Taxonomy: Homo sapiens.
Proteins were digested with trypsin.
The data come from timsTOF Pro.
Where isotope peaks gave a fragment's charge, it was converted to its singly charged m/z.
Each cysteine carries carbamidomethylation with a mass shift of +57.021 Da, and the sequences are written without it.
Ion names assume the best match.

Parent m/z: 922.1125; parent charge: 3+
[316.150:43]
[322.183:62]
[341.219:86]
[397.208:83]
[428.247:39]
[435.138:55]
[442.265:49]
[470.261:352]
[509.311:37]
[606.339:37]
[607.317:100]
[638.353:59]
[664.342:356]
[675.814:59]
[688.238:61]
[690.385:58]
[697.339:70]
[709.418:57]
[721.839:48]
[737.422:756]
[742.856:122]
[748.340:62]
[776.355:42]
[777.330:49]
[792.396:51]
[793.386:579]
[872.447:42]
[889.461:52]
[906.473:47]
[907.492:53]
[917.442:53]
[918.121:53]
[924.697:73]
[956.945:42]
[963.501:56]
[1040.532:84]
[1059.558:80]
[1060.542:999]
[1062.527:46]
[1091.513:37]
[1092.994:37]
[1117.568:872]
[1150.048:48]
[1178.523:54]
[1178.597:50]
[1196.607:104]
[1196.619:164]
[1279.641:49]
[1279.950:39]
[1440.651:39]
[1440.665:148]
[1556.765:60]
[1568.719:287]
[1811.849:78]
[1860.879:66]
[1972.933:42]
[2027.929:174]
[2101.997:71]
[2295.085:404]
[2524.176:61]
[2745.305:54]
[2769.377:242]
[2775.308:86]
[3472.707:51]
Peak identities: 316.150 is int. VDT | 322.183 is y2 | 341.219 is b3 | 397.208 is int. VEPA | 442.265 is a4 | 470.261 is b4 | 607.317 is y5 | 638.353 is b6 | 664.342 is y6 | 737.422 is b7 | 776.355 is y7-17 | 793.386 is y7 | 906.473 is y8 | 956.945 is y18(2+) | 963.501 is y9 | 1040.532 is b10 | 1060.542 is y10 | 1117.568 is y11 | 1178.597 is b12-18 | 1196.619 is b12 | 1440.651 is y13 | 1568.719 is y14 | 1811.849 is y17 | 2027.929 is y19 | 2295.085 is y22
First choice: LQVEPAVDTSGVQCYGPGIEGQ(+0.98)GVFR
Assignment confidence: strong
Mods: deamidation on Q22; Molecular formula: C120H186N32O41S; Precursor mass error: -0.6 ppm; Bonds covered: 17 of 25; Measured neutral mass: 2763.316 Da; Residues the ladder does not order: L1-V3, P5-A6, G11-V12, C14-Y15, Q22-V24, F25-R26